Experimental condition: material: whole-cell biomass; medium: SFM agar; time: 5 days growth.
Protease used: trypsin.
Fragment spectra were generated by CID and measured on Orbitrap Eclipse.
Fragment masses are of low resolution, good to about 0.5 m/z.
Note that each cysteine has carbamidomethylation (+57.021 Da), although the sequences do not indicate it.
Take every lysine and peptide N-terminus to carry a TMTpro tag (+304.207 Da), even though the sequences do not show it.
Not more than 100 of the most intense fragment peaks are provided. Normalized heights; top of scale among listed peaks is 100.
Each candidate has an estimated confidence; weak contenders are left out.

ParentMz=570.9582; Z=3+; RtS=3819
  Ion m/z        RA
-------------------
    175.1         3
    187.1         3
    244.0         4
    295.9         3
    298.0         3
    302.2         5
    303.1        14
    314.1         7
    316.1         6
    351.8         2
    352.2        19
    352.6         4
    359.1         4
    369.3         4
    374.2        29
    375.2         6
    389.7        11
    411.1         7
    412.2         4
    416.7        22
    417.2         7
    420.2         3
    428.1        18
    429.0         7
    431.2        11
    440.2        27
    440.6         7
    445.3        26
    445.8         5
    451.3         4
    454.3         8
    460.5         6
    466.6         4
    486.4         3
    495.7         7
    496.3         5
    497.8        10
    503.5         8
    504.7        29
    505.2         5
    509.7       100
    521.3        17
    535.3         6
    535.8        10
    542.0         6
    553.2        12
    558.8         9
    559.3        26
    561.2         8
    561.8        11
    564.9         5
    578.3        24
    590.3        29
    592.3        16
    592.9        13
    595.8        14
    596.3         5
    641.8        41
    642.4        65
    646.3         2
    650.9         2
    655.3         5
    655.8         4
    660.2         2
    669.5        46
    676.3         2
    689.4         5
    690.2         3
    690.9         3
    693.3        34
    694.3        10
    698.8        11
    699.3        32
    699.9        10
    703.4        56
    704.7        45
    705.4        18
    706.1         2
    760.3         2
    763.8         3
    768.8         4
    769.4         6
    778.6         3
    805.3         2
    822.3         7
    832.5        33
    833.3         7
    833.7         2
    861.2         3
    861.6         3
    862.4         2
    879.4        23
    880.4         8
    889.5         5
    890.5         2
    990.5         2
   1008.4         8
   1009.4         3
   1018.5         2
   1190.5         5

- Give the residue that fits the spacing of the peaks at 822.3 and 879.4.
  A residue mass of 57.0, that of glycine (G), matches the observed gap of 57.1.

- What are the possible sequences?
  1. DLGIEGEDGFAQR [0.99]

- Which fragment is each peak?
  175.1 is y1; 303.1 is y2; 374.2 is y3; 521.3 is y4; 578.3 is y5; 693.3 is y6; 822.3 is y7; 879.4 is y8; 440.2 is y8 2+; 1008.4 is y9; 504.7 is y9 2+; 646.3 is y12 2+; 420.2 is b1; 590.3 is b3; 703.4 is b4; 352.2 is b4 2+; 832.5 is b5; 416.7 is b5 2+; 889.5 is b6; 445.3 is b6 2+; 1018.5 is b7; 509.7 is b7 2+; 1190.5 is b9; 595.8 is b9 2+; 669.5 is b10 2+; 704.7 is b11 2+; 431.2 is y8-H2O 2+; 375.2 is y3 iso1; 694.3 is y6 iso1; 833.3 is b5 iso1; 880.4 is y8 iso1; 890.5 is b6 iso1; 1009.4 is y9 iso1